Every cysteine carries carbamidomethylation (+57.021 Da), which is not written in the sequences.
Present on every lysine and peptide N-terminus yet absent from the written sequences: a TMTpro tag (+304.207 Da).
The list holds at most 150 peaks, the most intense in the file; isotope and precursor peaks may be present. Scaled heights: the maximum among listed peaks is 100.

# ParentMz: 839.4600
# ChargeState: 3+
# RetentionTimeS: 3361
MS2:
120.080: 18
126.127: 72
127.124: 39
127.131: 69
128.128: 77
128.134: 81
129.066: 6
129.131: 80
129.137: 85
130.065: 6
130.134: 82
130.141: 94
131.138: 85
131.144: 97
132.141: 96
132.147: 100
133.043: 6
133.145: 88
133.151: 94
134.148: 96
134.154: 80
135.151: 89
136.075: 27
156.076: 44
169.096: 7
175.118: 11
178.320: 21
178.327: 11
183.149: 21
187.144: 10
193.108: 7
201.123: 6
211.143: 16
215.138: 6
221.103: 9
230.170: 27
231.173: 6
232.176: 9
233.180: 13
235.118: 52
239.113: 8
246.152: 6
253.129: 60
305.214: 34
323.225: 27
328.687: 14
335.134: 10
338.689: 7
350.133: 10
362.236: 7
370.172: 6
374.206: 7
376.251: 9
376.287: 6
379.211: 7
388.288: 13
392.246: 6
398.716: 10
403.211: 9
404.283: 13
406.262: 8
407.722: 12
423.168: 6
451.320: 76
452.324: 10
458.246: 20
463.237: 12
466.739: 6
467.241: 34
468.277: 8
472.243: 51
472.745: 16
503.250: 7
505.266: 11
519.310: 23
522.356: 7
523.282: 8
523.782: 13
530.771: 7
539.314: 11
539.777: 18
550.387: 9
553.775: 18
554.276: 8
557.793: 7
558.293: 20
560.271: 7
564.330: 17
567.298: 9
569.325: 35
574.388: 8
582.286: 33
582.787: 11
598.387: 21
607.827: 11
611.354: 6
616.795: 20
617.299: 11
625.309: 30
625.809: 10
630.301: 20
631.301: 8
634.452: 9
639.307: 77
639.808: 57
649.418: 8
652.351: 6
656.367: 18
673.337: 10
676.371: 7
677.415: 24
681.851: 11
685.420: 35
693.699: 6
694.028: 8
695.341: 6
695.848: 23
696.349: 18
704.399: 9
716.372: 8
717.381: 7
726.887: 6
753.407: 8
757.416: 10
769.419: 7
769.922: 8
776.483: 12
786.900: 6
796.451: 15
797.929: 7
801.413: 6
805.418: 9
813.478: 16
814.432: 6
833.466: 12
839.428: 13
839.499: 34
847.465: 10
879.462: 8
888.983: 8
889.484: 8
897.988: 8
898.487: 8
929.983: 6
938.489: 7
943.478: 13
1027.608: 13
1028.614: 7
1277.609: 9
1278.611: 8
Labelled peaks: 120.080 imm(F), 126.127 reporter, 127.124 reporter, 127.131 reporter, 128.128 reporter, 128.134 reporter, 129.131 reporter, 129.137 reporter, 130.134 reporter, 130.141 reporter, 131.138 reporter, 131.144 reporter, 132.141 reporter, 132.147 reporter, 133.145 reporter, 133.151 reporter, 134.148 reporter, 134.154 reporter, 135.151 reporter, 136.075 imm(Y), 305.214 cleaved tag, 328.687 b3++, 335.134 internal YGN, 350.133 internal GEY, 376.287 a1, 379.211 b4++, 398.716 b5-H2O++, 404.283 b1, 407.722 b5++, 451.320 y1, 452.324 y1 iso1, 463.237 b6-H2O++, 472.243 b6++, 472.745 b6++ iso1, 519.310 b2, 553.775 b7++, 554.276 b7++ iso1, 582.286 b8++, 582.787 b8++ iso1, 598.387 y2, 630.301 b9-H2O++, 639.307 b9++, 639.808 b9++ iso1, 656.367 b3, 685.420 y3, 695.848 b10++, 696.349 b10++ iso1, 757.416 b4, 786.900 b12-H2O++, 796.451 y4-NH3, 813.478 y4, 814.432 b5, 943.478 b6, 1027.608 y6, 1028.614 y6 iso1, 1277.609 b9, 1278.611 b9 iso1
Likeliest peptide: VDHTGEYGNLVTIQSFK (confidence 99%)
Calculated mass: 2515.3568 Da
Matched intensity: 67%
Cleavages seen: 15 of 16
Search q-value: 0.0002
From protein: Serine-protein kinase ATM (ATM, Q13315)
Residues: 2671-2687
Taxon: Homo sapiens
Order not fixed by the main ion series: T12-I13

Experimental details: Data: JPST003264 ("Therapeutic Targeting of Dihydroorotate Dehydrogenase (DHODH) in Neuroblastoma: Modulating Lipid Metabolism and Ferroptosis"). The sample under study is from Homo sapiens. Experimental condition: strain: SK-N-BE(2)C; material: cells; medium: DMEM with 10% fetal bovine serum; mixed conditions: Regorafenib vs DMSO vehicle, DHODH shRNA knockdown vs LacZ control; fraction: fraction 7. Digested with trypsin. Instrument: Orbitrap Fusion Lumos; fragmentation: HCD.